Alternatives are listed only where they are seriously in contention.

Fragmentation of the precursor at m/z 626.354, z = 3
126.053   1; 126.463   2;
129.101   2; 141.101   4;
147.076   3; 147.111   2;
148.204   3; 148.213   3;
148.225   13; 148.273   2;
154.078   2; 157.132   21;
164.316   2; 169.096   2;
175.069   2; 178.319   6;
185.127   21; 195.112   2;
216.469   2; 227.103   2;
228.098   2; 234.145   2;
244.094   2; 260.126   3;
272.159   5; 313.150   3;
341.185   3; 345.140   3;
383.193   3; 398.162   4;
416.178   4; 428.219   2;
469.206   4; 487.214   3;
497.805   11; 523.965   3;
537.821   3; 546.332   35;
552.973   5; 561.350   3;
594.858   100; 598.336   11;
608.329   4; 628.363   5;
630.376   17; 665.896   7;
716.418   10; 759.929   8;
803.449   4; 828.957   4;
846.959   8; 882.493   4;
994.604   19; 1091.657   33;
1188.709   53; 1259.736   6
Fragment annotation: 147.111 (y_1), 234.145 (y_2), 628.363 (y_6), 994.604 (y_9), 497.805 (y_9²⁺), 1091.657 (y_10), 546.332 (y_10²⁺), 1188.709 (y_11), 594.858 (y_11²⁺), 1259.736 (y_12), 630.376 (y_12²⁺), 665.896 (y_13²⁺), 716.418 (y_14²⁺), 759.929 (y_15²⁺), 803.449 (y_16²⁺), 846.959 (y_17²⁺), 882.493 (y_18²⁺), 185.127 (b_2), 272.159 (b_3), 129.101 (y_1-H2O), 537.821 (y_10-NH3²⁺), 341.185 (b_4-H2O), 428.219 (b_5-H2O), 157.132 (a_2), 141.101 (internal-AP-CO), 147.076 (internal-SS-CO), 169.096 (internal-AP), 175.069 (internal-SS), 195.112 (internal-PP), 260.126 (internal-STA), 561.350 (internal-PPPLR)
Rank 1: LASSSTAAPPPLRPPLSSK
Match confidence: 99%
Lower-ranked matches: -
Mods: none | Calculated monoisotopic mass: 1876.0418 Da | Matched intensity: 81% | From protein: BY PROTMAP: gi|472581932|gb|EMS19640.1| threonine aldolase [Rhodosporidium toruloides NP11] gi|647394978|emb|CDR36214.1| RHTO0S01e16754g1_1 [Rhodosporidium toruloides] (FGENESH: predicted gene_1.765, A0A0K3C5G1) | Position in protein: 10-28 | Taxon: Rhodotorula toruloides | Observed mass: 1876.040 Da | Order not fixed by the main ion series: P11-R13, P14-S17

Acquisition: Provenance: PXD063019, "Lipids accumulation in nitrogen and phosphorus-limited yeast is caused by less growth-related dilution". The study's record names Yarrowia lipolytica and Rhodotorula toruloides. Recorded for this sample: strain: IFO0880; material: cells; method: label-free data-dependent acquisition, Orbitrap Fusion Lumos. Digested with trypsin. The fragmentation method was HCD.